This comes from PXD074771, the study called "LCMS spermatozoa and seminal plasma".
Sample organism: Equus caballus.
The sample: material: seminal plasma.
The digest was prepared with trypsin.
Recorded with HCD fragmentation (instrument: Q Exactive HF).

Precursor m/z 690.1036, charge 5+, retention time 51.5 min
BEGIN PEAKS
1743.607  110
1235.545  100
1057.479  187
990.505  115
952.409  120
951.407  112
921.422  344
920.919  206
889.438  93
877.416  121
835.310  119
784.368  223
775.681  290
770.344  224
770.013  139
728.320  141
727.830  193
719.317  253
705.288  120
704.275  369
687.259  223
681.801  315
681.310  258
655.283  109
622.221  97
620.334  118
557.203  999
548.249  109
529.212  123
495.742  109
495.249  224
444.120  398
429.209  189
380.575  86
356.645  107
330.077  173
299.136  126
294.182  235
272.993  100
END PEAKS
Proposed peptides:
1. C(+39.99)GENLFMSSIPNSWSDAIQNWHDEVHDFK (0.40)
Measured neutral mass: 3445.482 Da
Fragment assignments:
ion	m/z
y2	294.182
internal PNS	299.136
b3	330.077
b4	444.120
a5	529.212
b5	557.203
y10-NH3++	655.283
b6	704.275
y11-NH3++	719.317
y11++	727.830
y19+++	775.681
y12++	784.368
b7	835.310
y14++	877.416
y15++	920.919
y15++ 13C	921.422
y17++	1057.479